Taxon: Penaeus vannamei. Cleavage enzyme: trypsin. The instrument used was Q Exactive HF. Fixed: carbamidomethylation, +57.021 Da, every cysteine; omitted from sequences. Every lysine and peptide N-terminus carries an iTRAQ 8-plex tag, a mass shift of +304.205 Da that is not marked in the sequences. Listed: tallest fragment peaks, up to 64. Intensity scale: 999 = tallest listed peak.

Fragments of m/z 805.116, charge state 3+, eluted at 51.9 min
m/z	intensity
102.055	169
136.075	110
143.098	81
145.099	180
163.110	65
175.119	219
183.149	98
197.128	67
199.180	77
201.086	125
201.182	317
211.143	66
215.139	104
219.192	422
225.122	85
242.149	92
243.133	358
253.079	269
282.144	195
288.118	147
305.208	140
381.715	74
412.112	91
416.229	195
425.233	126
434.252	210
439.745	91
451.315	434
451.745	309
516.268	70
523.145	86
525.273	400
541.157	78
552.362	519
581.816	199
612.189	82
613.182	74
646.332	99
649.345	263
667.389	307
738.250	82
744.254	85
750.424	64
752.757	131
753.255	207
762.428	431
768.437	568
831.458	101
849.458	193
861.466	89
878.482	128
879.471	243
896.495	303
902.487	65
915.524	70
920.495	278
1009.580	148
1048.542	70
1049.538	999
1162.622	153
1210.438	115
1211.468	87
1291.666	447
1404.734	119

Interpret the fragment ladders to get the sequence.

The 3+ precursor ion, m/z 805.116, has neutral mass 2412.326 Da.

y series | from C-terminus | start H2O + H+ (19.018):
y1 451.315: +432.297 = K(+304.21)
y2 552.362: +101.047 = T
y3 667.389: +115.027 = D
y4 768.437: +101.048 = T
y5 896.495: +128.058 = Q
y6 1009.580: +113.085 = L/I
Subtract the last y ion from the whole peptide (MH+): 1403.75 = a gap, not read here

The b-ion series, read from the N-terminus, with a start of 1.007 (one proton):
b1 434.252: +433.245 = E with the terminal +304.21
b3 649.345: +215.093 = tentatively N + T, or Q + S, order unknown
b4 762.428: +113.083 = L/I
b5 849.458: +87.030 = S
b6 920.495: +71.037 = A
b7 1049.538: +129.043 = E
b8 1162.622: +113.084 = L/I
b9 1291.666: +129.044 = E
b10 1404.734: +113.068 = L/I

Sequence with mass gaps: E<gap 215.093>LSAELELLQTDTK. I and L are not distinguished.

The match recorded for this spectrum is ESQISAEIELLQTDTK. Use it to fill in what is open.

Gap 215.093 -> SQ (215.091)
Peptide mass: 2412.321 Da (calculated).

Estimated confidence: confident
Annotation: {"102.06": "imm. E", "201.09": "internal AE", "215.14": "internal EI-CO", "225.12": "internal EI-H2O", "242.15": "internal QI", "243.13": "internal EI", "288.12": "internal SAE", "434.25": "b1", "439.75": "y5-H2O^2", "451.32": "y1", "552.36": "y2", "649.35": "b3", "667.39": "y3", "750.42": "y4-H2O", "762.43": "b4", "768.44": "y4", "849.46": "b5", "878.48": "y5-H2O", "879.47": "y5-NH3", "896.50": "y5", "902.49": "b6-H2O", "920.50": "b6", "1009.58": "y6", "1049.54": "b7", "1162.62": "b8", "1291.67": "b9", "1404.73": "b10"}